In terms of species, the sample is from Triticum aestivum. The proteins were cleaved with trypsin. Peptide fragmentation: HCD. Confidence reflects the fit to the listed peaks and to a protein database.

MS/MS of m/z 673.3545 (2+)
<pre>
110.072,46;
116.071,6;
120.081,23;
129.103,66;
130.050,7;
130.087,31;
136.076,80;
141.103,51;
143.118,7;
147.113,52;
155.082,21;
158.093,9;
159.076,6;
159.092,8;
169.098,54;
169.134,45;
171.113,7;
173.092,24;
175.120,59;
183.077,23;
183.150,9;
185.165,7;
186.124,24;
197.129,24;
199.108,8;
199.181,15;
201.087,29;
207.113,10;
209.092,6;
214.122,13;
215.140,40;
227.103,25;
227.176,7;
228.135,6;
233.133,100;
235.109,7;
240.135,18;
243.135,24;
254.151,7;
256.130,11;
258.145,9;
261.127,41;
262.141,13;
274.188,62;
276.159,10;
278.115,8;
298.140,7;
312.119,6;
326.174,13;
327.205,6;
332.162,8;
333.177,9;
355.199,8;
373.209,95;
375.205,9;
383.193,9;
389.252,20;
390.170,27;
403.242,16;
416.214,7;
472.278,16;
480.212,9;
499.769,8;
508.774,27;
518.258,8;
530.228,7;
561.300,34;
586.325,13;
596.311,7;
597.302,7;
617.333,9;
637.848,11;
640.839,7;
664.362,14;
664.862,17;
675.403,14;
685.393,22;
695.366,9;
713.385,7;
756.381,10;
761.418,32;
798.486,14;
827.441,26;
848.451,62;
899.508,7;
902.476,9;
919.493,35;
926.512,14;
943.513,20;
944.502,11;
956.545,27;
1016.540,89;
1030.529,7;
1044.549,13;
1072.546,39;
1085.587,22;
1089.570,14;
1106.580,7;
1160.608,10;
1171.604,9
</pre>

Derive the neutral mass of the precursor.
1344.694 Da, obtained as 2 × (m/z − 1.00728).

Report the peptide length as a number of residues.
The peptide has 12 residues.

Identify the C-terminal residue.
Lysine (K).

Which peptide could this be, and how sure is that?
{"M(+15.99)LEGTIVNVPEK": 0.99}

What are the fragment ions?
233.133 a(2), 373.209 y(3), 129.103 y(1)-18, 147.113 y(1), 261.127 b(2), 130.087 y(1)-17, 956.545 y(9), 390.170 b(3), 197.129 b(2)-64, 685.393 y(6), 1085.587 y(10), 472.278 y(4), 586.325 y(5), 326.174 b(3)-64, 276.159 y(2), 383.193 b(4)-64, 258.145 y(2)-18, 355.199 y(3)-18, 530.228 b(5)-18, 327.205 internal IVN

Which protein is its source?
Clp ATPase C-terminal domain-containing protein (CFC21_092574, A0A9R1MUC7), residues 390 to 401 (shared; other genes: 3).

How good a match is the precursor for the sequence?
Compared with the calculated m/z (673.3552), the error amounts to -1.1 ppm.

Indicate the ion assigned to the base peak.
The signal at m/z 233.133 is annotated a(2): the first 2 residues (ML), charge 1+, minus CO.

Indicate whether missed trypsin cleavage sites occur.
No.